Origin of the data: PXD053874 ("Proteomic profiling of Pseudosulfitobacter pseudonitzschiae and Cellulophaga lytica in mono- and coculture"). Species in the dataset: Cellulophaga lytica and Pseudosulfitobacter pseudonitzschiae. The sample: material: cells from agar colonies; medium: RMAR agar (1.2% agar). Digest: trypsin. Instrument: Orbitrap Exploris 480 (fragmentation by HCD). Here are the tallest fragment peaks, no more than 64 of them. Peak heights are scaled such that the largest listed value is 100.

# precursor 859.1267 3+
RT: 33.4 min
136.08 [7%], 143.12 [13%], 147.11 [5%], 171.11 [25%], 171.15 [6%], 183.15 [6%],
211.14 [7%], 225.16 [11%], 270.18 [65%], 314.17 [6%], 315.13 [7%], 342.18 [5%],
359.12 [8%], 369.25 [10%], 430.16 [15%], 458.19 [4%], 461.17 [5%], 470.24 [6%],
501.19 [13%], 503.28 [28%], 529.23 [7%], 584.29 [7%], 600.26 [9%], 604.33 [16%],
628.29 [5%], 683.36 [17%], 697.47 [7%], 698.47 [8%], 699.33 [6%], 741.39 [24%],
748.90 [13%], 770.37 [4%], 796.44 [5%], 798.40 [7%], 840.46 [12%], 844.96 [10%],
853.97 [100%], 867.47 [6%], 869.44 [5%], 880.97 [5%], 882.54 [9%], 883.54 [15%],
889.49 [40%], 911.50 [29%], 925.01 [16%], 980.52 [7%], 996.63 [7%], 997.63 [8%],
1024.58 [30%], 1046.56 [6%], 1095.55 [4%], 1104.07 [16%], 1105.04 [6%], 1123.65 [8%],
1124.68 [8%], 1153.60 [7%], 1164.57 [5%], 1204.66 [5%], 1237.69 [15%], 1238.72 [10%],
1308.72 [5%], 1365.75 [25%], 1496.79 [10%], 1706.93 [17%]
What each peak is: 143.12 a2; 147.11 y1; 171.11 b2; 183.15 int. PL-CO; 211.14 int. PL; 270.18 b3; 314.17 int. VVD; 315.13 int. DQA; 359.12 int. DDQ; 369.25 b4; 430.16 int. DDQA; 458.19 int. VDDQ; 470.24 int. PLMGA; 503.28 y5; 584.29 int. PLMGAN; 604.33 y6; 741.39 y7; 748.90 y15++; 796.44 y16-H2O++; 798.40 b8; 840.46 y8; 844.96 y17-H2O++; 853.97 y17++; 869.44 b9; 880.97 y18-NH3++; 889.49 y18++; 911.50 y9; 925.01 y19++; 980.52 y20-NH3++; 1024.58 y10; 1046.56 y21++; 1095.55 y22-NH3++; 1104.07 y22++; 1123.65 y11; 1153.60 y23++; 1237.69 y12; 1308.72 y13; 1365.75 y14; 1496.79 y15; 1706.93 y17
Hits: {"GLVVDDQAAPLMGANVIAVHTPTGTK": 0.99}
Monoisotopic mass: 2574.3476 Da; Error: +4.2 ppm; Share of listed intensity explained: 77%; Backbone bonds with an ion: 19 of 25; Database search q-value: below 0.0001; Protein's organism: Cellulophaga lytica; Measured neutral mass: 2574.358 Da